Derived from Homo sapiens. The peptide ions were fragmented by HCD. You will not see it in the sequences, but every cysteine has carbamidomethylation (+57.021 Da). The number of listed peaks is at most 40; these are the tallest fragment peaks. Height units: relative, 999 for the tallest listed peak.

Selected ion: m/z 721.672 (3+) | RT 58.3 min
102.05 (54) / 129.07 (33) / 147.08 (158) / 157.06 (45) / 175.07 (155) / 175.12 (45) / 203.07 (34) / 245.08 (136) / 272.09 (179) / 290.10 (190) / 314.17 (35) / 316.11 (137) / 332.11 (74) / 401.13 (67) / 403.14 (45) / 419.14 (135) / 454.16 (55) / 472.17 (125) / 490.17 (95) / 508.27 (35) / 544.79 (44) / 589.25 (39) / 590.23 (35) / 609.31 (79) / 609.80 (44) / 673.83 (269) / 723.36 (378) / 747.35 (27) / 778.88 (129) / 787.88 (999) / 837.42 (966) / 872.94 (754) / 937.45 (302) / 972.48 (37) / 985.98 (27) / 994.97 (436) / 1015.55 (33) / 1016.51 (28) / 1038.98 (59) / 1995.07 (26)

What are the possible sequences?
SSDEAVEVEEVIEESRAER - 99%

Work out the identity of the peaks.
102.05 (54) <Imm-E> / 129.07 (33) <?> / 147.08 (158) <a_2> / 157.06 (45) <b_2-18> / 175.07 (155) <b_2> / 175.12 (45) <y_1> / 203.07 (34) <internal-SD> / 245.08 (136) <internal-DE> / 272.09 (179) <b_3-18> / 290.10 (190) <b_3> / 314.17 (35) <?> / 316.11 (137) <internal-DEA> / 332.11 (74) <internal-SDE> / 401.13 (67) <b_4-18> / 403.14 (45) <internal-SDEA> / 419.14 (135) <b_4> / 454.16 (55) <?> / 472.17 (125) <b_5-18> / 490.17 (95) <b_5> / 508.27 (35) <?> / 544.79 (44) <y_9^2> / 589.25 (39) <b_6> / 590.23 (35) <?> / 609.31 (79) <y_10^2> / 609.80 (44) <?> / 673.83 (269) <y_11^2> / 723.36 (378) <y_12^2> / 747.35 (27) <?> / 778.88 (129) <y_13-18^2> / 787.88 (999) <y_13^2> / 837.42 (966) <y_14^2> / 872.94 (754) <y_15^2> / 937.45 (302) <y_16^2> / 972.48 (37) <y_8-17> / 985.98 (27) <y_17-18^2> / 994.97 (436) <?> / 1015.55 (33) <?> / 1016.51 (28) <?> / 1038.98 (59) <?> / 1995.07 (26) <?>

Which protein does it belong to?
Caveolae-associated protein 1 (CAVIN1, Q6NZI2), residues 202 to 220.

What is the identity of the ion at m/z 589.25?
m/z 589.25: b_6, the first 6 residues (SSDEAV), charge 1+.

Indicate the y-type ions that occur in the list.
y1, y9, y10, y11, y12, y13, y14, y15 and y16.

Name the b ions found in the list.
b2, b3, b4, b5 and b6.